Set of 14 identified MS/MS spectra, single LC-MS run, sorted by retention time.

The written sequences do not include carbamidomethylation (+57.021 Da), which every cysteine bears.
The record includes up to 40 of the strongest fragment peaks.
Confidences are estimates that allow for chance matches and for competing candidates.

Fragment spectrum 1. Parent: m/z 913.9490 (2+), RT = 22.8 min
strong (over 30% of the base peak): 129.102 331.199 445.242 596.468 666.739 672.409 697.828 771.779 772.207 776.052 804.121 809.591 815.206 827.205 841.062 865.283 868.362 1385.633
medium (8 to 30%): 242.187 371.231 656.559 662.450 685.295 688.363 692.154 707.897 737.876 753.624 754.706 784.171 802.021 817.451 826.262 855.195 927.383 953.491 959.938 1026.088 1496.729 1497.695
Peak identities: 129.102 -> y1-H2O | 242.187 -> b2 | 331.199 -> y3 | 371.231 -> b3 | 445.242 -> y4 | 688.363 -> y7 | 953.491 -> y9 | 1385.633 -> y13
Shortlist: {"LKEASETDHQSGVNPSK": "fairly confident"}
Share of listed intensity explained: 27%
Cleavages seen: 7 of 16

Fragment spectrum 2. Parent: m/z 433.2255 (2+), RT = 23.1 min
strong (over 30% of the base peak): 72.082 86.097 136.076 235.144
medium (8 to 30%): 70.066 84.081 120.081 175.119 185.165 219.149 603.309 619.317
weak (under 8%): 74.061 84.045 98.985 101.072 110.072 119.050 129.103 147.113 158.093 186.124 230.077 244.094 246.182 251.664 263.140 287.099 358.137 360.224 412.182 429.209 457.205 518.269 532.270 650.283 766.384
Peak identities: 72.082 -> imm(V) | 84.081 -> imm(K-NH3) | 129.103 -> y1-H2O | 136.076 -> imm(Y) | 147.113 -> y1 | 230.077 -> DN internal | 235.144 -> a2 | 244.094 -> AGD internal | 246.182 -> y2 | 263.140 -> b2 | 287.099 -> GDN internal | 358.137 -> AGDN internal | 360.224 -> y3 | 532.270 -> y5 | 603.309 -> y6
Shortlist: {"YVAGDNVK": "confident"}
Share of listed intensity explained: 63%
Cleavages seen: 5 of 7

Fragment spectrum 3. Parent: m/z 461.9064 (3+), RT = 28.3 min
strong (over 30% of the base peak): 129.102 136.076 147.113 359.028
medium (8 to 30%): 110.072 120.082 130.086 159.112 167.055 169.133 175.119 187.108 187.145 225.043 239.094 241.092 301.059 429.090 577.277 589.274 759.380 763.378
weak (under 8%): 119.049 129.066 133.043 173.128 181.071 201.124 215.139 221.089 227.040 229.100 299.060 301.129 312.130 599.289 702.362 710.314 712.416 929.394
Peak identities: 110.072 -> imm(H) | 129.102 -> y1-H2O | 130.086 -> y1-NH3 | 133.043 -> imm(C(cam)) | 147.113 -> y1 | 159.112 -> a2 | 187.108 -> b2 | 577.277 -> y5 | 763.378 -> y7
Shortlist: {"VSPVTHSVGNCVK": "fairly confident"}
Share of listed intensity explained: 34%
Cleavages seen: 4 of 12

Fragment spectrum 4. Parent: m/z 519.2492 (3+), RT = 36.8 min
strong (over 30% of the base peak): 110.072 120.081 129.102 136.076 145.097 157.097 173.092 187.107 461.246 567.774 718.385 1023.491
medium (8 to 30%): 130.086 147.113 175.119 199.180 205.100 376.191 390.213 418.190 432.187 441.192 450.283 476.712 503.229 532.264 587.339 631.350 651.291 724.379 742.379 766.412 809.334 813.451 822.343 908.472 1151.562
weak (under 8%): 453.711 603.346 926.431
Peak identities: 110.072 -> imm(H) | 120.081 -> imm(F) | 129.102 -> y1-H2O | 130.086 -> y1-NH3 | 145.097 -> a2 | 147.113 -> y1 | 173.092 -> b2 | 450.283 -> y3 | 567.774 -> y9-NH3^2+ | 587.339 -> y4 | 908.472 -> y7 | 1023.491 -> y8 | 1151.562 -> y9
Shortlist: {"TATMQDSSFHFRK": "confident"}
Share of listed intensity explained: 48%
Cleavages seen: 7 of 12

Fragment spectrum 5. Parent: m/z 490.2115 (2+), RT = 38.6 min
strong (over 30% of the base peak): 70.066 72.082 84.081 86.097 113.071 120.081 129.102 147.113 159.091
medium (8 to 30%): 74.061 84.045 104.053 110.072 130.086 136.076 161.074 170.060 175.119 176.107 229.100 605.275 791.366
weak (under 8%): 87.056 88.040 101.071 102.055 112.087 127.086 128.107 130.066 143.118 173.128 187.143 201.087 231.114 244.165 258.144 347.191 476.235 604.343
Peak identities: 84.045 -> imm(E-H2O) | 84.081 -> imm(K-NH3) | 102.055 -> imm(E) | 104.053 -> imm(M) | 129.102 -> y1-H2O | 130.086 -> y1-NH3 | 147.113 -> y1 | 159.091 -> imm(W) | 161.074 -> a2 | 258.144 -> y2-H2O | 347.191 -> y3 | 476.235 -> y4 | 605.275 -> y5 | 791.366 -> y6
Shortlist: {"GMWEEAEK": "confident"}
Share of listed intensity explained: 36%
Cleavages seen: 5 of 7

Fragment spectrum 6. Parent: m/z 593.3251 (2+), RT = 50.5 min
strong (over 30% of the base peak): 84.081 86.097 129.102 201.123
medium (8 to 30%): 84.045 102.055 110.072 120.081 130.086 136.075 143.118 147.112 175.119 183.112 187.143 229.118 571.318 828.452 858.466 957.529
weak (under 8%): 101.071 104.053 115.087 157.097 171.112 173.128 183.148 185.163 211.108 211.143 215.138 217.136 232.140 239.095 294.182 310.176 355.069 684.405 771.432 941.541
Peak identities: 84.045 -> imm(E-H2O) | 86.097 -> imm(L/I) | 102.055 -> a1 | 175.119 -> y1 | 183.148 -> LP-CO internal | 201.123 -> a2 | 211.108 -> b2-H2O | 211.143 -> LP internal | 229.118 -> b2 | 232.140 -> y2 | 310.176 -> b3-H2O | 571.318 -> y5 | 684.405 -> y6 | 771.432 -> y7 | 858.466 -> y8 | 957.529 -> y9
Shortlist: {"EVVSSLPIEGR": "confident"}
Share of listed intensity explained: 46%
Cleavages seen: 7 of 10

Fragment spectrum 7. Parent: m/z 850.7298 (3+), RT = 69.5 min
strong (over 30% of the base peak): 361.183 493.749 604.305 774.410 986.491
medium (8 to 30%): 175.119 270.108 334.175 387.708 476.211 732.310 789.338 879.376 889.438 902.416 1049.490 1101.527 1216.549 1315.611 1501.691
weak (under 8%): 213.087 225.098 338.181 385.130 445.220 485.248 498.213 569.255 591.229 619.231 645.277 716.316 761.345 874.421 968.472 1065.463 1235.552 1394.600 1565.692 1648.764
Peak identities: 175.119 -> y1 | 213.087 -> DP internal | 225.098 -> SH internal | 270.108 -> PDG internal | 334.175 -> b3 | 338.181 -> SHL internal | 361.183 -> y3 | 385.130 -> CSH internal | 387.708 -> y7^2+ | 445.220 -> y8^2+ | 476.211 -> y4 | 485.248 -> SHLF internal | 493.749 -> y9^2+ | 498.213 -> CSHL internal | 604.305 -> y5 | 761.345 -> a7 | 774.410 -> y7 | 789.338 -> b7 | 874.421 -> a8 | 889.438 -> y8 | 902.416 -> b8 | 968.472 -> y9-H2O | 986.491 -> y9 | 1049.490 -> b9 | 1101.527 -> y10 | 1216.549 -> y11 | 1235.552 -> b10 | 1315.611 -> y12 | 1501.691 -> y13 | 1648.764 -> y14
Shortlist: {"AVYACSHLFWVDDPDGIKDGER": "confident"}
Share of listed intensity explained: 90%
Cleavages seen: 14 of 21

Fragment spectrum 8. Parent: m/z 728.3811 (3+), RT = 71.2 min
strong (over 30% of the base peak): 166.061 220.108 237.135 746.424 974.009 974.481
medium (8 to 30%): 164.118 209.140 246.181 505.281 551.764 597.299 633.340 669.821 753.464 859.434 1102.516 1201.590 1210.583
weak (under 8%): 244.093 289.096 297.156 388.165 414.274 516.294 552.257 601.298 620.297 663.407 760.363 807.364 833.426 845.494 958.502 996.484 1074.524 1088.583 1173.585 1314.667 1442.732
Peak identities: 209.140 -> a2 | 237.135 -> b2 | 244.093 -> DQ internal | 246.181 -> y2 | 289.096 -> GAC internal | 388.165 -> GACV internal | 505.281 -> y4 | 597.299 -> PDRLD internal | 633.340 -> y6 | 669.821 -> b11^2+ | 746.424 -> y7 | 760.363 -> PDRLDY internal | 833.426 -> b7 | 845.494 -> y8 | 974.009 -> y17^2+ | 996.484 -> b8 | 1088.583 -> y10 | 1210.583 -> b10
Shortlist: {"VHPDRLDYVDQVLGACVVK": "confident"}
Share of listed intensity explained: 50%
Cleavages seen: 10 of 18

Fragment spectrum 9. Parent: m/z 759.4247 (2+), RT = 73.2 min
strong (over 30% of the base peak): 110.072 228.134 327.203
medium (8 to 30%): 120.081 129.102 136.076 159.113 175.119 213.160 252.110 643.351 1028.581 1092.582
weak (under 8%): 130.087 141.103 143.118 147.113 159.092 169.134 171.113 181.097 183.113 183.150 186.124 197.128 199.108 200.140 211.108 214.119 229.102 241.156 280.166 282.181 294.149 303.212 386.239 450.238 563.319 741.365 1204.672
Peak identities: 129.102 -> y1-H2O | 130.087 -> y1-NH3 | 143.118 -> LG-CO internal | 147.113 -> y1 | 169.134 -> VP-CO internal | 171.113 -> LG internal | 181.097 -> PT-H2O internal | 186.124 -> NV-CO internal | 197.128 -> VP internal | 199.108 -> PT internal | 200.140 -> a2 | 211.108 -> b2-NH3 | 214.119 -> NV internal | 228.134 -> b2 | 294.149 -> y2 | 327.203 -> b3 | 386.239 -> y4-CH4SO | 450.238 -> y4 | 563.319 -> y5 | 643.351 -> PTVTML internal | 1028.581 -> y10-CH4SO | 1092.582 -> y10
Shortlist: {"LNVVPTVTMLGVM[+15.9949]K": "confident"}
Share of listed intensity explained: 67%
Cleavages seen: 7 of 13

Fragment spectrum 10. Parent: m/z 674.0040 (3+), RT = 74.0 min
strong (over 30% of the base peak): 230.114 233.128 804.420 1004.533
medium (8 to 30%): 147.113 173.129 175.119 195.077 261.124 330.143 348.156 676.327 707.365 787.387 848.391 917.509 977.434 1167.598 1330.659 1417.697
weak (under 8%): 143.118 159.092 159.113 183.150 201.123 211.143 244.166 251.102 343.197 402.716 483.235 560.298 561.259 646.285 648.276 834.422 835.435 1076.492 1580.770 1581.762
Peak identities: 147.113 -> y1 | 173.129 -> SL-CO internal | 183.150 -> LP-CO internal | 201.123 -> SL internal | 211.143 -> LP internal | 230.114 -> b2 | 233.128 -> PY-CO internal | 244.166 -> y2 | 251.102 -> YS internal | 261.124 -> PY internal | 330.143 -> PYS-H2O internal | 343.197 -> b3 | 348.156 -> PYS internal | 402.716 -> y6^2+ | 560.298 -> y4 | 561.259 -> PFCR internal | 707.365 -> y5 | 787.387 -> y6-NH3 | 804.420 -> y6 | 917.509 -> y7 | 1004.533 -> y8 | 1167.598 -> y9 | 1330.659 -> y10 | 1417.697 -> y11 | 1580.770 -> y12 | 1581.762 -> y12 M+1
Shortlist: {"TQLPYSYYSLPFCRPK": "confident"}
Share of listed intensity explained: 79%
Cleavages seen: 13 of 15

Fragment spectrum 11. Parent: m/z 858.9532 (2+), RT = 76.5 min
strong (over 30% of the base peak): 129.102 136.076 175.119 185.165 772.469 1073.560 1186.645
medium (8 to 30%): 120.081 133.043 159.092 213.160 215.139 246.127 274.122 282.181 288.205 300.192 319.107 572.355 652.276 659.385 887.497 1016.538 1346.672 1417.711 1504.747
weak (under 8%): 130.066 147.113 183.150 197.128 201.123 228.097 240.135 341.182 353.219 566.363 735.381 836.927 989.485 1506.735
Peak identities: 133.043 -> imm(C(cam)) | 175.119 -> y1 | 185.165 -> a2 | 201.123 -> IS internal | 213.160 -> b2 | 246.127 -> CL-CO internal | 274.122 -> CL internal | 282.181 -> b3-H2O | 288.205 -> y2 | 300.192 -> b3 | 319.107 -> SAC internal | 353.219 -> b4-H2O | 572.355 -> y5 | 659.385 -> y6 | 772.469 -> y7 | 887.497 -> y8 | 1016.538 -> y9 | 1073.560 -> y10 | 1186.645 -> y11 | 1346.672 -> y12 | 1417.711 -> y13 | 1504.747 -> y14
Shortlist: {"LVSACLGEDISGNLLR": "confident"}
Share of listed intensity explained: 74%
Cleavages seen: 12 of 15

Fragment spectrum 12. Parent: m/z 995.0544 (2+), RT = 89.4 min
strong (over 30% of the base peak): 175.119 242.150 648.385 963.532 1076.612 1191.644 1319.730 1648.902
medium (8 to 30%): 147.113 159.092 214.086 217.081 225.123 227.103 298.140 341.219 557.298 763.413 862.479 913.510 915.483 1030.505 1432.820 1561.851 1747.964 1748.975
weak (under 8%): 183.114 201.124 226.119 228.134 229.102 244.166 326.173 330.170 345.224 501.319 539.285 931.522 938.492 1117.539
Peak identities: 175.119 -> y1 | 183.114 -> TV-H2O internal | 201.124 -> TV internal | 217.081 -> SE internal | 225.123 -> b2-NH3 | 228.134 -> QV internal | 242.150 -> b2 | 330.170 -> SEL internal | 341.219 -> b3 | 345.224 -> y3 | 501.319 -> y5 | 539.285 -> b5-H2O | 557.298 -> b5 | 648.385 -> y6 | 763.413 -> y7 | 862.479 -> y8 | 913.510 -> b8 | 963.532 -> y9 | 1076.612 -> y10 | 1191.644 -> y11 | 1319.730 -> y12 | 1432.820 -> y13 | 1561.851 -> y14 | 1648.902 -> y15 | 1747.964 -> y16
Shortlist: {"IQVSELKDLTVDFGVLGR": "confident"}
Share of listed intensity explained: 81%
Cleavages seen: 14 of 17

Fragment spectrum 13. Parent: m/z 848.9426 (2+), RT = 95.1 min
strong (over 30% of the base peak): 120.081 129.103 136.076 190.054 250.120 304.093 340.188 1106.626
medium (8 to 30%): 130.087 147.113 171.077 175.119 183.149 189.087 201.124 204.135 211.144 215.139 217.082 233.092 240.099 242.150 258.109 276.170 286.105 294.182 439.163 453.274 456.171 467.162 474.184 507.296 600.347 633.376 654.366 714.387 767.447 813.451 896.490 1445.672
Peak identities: 120.081 -> imm(F) | 129.103 -> y1-H2O | 130.087 -> y1-NH3 | 147.113 -> y1 | 171.077 -> b2-H2O | 189.087 -> b2 | 258.109 -> b3-H2O | 276.170 -> y2-H2O | 294.182 -> y2 | 340.188 -> PLE internal | 453.274 -> PLEL internal | 474.184 -> b5-H2O | 507.296 -> y4 | 654.366 -> y5 | 714.387 -> PLELFN internal | 767.447 -> y6 | 896.490 -> y7 | 1106.626 -> y9
Shortlist: {"TSSSEVPLELFNVFK": "confident"}
Share of listed intensity explained: 50%
Cleavages seen: 8 of 14

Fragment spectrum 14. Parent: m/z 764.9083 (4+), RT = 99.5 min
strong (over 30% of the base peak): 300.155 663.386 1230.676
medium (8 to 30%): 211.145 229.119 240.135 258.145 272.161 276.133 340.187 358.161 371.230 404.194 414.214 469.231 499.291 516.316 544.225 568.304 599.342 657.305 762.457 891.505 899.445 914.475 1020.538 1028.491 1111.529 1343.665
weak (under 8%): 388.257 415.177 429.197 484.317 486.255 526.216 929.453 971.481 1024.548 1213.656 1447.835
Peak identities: 211.145 -> IP internal | 229.119 -> DI internal | 240.135 -> EK-H2O internal | 258.145 -> EK internal | 272.161 -> a3 | 276.133 -> FQ internal | 300.155 -> b3 | 340.187 -> PIE internal | 358.161 -> LED internal | 371.230 -> y3-NH3 | 388.257 -> y3 | 404.194 -> FQQ internal | 429.197 -> b4 | 469.231 -> PIEE internal | 484.317 -> LEKI internal | 486.255 -> EDIK internal | 499.291 -> y4-NH3 | 516.316 -> y4 | 526.216 -> b5-H2O | 544.225 -> b5 | 657.305 -> b6 | 663.386 -> y5 | 762.457 -> y6 | 891.505 -> y7 | 899.445 -> b8 | 1020.538 -> y8 | 1028.491 -> b9 | 1111.529 -> b10-H2O | 1213.656 -> y10-NH3 | 1230.676 -> y10
Shortlist: {"[+42.0106]-SGLEDIKNETVDLEKIPIEEVFQQLK": "confident"}
Share of listed intensity explained: 85%
Cleavages seen: 13 of 25

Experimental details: The sample under study is from Arabidopsis thaliana. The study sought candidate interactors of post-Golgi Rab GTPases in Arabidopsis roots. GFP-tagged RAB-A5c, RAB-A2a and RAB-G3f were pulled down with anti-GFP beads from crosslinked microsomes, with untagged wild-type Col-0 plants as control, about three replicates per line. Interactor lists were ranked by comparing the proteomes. Experimental condition: strain: Col-0; material: roots; treatment: naphthyl acetic acid; dose: 5 µM; time: 3 days after treatment (17 days growth); medium: 0.3x Murashige and Skoog, 1% sucrose, liquid; extract: anti-GFP co-immunoprecipitation of crosslinked microsomes. Digestion enzyme: trypsin. Instrument = Q Exactive.